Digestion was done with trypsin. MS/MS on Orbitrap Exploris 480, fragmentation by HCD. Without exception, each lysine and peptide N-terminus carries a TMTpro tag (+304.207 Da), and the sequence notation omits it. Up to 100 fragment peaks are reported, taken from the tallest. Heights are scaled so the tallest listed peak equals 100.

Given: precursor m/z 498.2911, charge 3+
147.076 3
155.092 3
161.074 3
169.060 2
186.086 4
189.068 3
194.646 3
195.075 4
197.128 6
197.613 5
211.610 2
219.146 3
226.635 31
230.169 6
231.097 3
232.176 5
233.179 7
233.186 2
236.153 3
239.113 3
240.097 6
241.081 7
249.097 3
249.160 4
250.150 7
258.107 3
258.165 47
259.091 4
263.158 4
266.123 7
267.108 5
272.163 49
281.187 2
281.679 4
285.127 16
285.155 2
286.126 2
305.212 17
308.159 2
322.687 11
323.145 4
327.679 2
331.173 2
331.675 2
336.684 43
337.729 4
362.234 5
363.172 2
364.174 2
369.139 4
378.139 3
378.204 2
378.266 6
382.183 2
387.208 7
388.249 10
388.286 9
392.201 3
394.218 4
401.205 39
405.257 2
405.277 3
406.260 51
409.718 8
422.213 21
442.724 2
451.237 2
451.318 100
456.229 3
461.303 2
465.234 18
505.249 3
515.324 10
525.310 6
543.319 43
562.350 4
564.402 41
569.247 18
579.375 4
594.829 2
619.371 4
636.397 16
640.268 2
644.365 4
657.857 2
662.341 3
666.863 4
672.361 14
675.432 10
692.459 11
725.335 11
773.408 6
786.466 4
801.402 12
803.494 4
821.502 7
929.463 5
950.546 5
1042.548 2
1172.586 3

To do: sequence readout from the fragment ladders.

The 3+ precursor ion, m/z 498.2911, has neutral mass 1491.851 Da.

With water plus a proton (19.018) as the starting point, the y ladder from the C-terminus reads:
y1 451.318: +432.300 = K(+304.21)
y2 564.402: +113.084 = L/I
y3 692.459: +128.057 = Q
y4 821.502: +129.043 = E
y5 950.546: +129.044 = E
From the final y ion to the full peptide (MH+): 542.31 = perhaps H + T, after taking off the terminal +304.21 (order unknown)

The b series is read from the N-terminus and starts from a proton (1.007):
b1 406.260: +405.253 = T with the terminal +304.21
b2 543.319: +137.059 = H
b3 672.361: +129.042 = E
b4 801.402: +129.041 = E
b5 929.463: +128.061 = Q
b6 1042.548: +113.085 = L/I
Last b ion to MH+ minus water: 432.30 = K(+304.21)

The matching sequence is THEEQLK, which has a calculated mass of 1491.854 Da. The mass differences alone cannot distinguish L from I.

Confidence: firm, 99%
Peak identities: 451.318 y1 +K; 564.402 y2 +L; 692.459 y3 +Q; 821.502 y4 +E; 950.546 y5 +E; 406.260 b1 +T; 543.319 b2 +H; 272.163 b2(2+); 672.361 b3 +E; 336.684 b3(2+); 801.402 b4 +E; 401.205 b4(2+); 929.463 b5 +Q; 465.234 b5(2+); 1042.548 b6 +L; 675.432 y3-17; 803.494 y4-18; 525.310 b2-18; 263.158 b2-18(2+); 327.679 b3-18(2+); 392.201 b4-18(2+); 456.229 b5-18(2+); 378.266 a1; 515.324 a2; 644.365 a3; 773.408 a4; 231.097 internal-EE-28; 239.113 internal-HE-28; 240.097 internal-EQ-18; 241.081 internal-EE-18; 249.097 internal-HE-18; 258.107 internal-EQ; 259.091 internal-EE; 267.108 internal-HE; 305.212 whole tag